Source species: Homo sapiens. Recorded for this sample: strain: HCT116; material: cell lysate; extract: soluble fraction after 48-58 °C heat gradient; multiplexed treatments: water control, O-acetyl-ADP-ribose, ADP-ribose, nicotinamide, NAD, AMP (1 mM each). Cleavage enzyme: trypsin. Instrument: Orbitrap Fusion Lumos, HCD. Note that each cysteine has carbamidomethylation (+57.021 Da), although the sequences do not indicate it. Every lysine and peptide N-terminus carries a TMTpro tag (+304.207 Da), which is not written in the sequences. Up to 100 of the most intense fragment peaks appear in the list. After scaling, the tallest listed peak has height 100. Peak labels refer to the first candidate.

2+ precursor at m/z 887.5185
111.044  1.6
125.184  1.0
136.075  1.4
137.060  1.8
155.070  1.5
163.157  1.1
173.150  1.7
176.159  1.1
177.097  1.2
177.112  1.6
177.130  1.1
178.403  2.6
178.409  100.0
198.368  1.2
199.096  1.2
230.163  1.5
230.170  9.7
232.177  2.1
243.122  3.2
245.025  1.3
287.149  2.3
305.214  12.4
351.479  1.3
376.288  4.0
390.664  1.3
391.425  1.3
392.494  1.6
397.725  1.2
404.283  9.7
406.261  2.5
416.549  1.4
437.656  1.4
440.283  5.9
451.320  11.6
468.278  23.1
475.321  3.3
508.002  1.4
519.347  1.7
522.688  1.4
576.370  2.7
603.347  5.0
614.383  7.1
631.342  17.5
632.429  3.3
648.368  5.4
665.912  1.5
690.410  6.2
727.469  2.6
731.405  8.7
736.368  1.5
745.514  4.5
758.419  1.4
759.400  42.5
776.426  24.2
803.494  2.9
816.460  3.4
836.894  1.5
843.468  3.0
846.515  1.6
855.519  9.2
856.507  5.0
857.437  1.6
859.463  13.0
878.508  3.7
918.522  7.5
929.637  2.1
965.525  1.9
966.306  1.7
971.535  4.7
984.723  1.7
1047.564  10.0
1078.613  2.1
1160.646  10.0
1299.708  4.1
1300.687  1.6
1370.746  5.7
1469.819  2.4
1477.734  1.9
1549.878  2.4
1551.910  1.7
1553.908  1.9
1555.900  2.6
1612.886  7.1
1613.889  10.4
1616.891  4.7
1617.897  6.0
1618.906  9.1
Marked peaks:
m/z 451.320: y_1 +K
m/z 614.383: y_2 +Y
m/z 727.469: y_3 +I
m/z 856.507: y_4 +E
m/z 971.535: y_5 +D
m/z 1299.708: y_8 +TNI
m/z 1370.746: y_9 +A
m/z 404.283: b_1 +V
m/z 475.321: b_2 +A
m/z 576.370: b_3 +T
m/z 690.410: b_4 +N
m/z 803.494: b_5 +I
m/z 918.522: b_6 +D
m/z 1047.564: b_7 +E
m/z 1160.646: b_8 +I
m/z 376.288: a_1
m/z 878.508: precursor-H2O++
m/z 136.075: imm Y
m/z 305.214: whole tag
Top candidate: VATNIDEIYK 99%
Chemical formula: C68[13C]14H134N14[15N]4O24 | Calculated mass: 1773.0169 Da | Precursor mass error: +3.1 ppm | Matched intensity: 23% | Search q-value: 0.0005 | Order taken from the database: none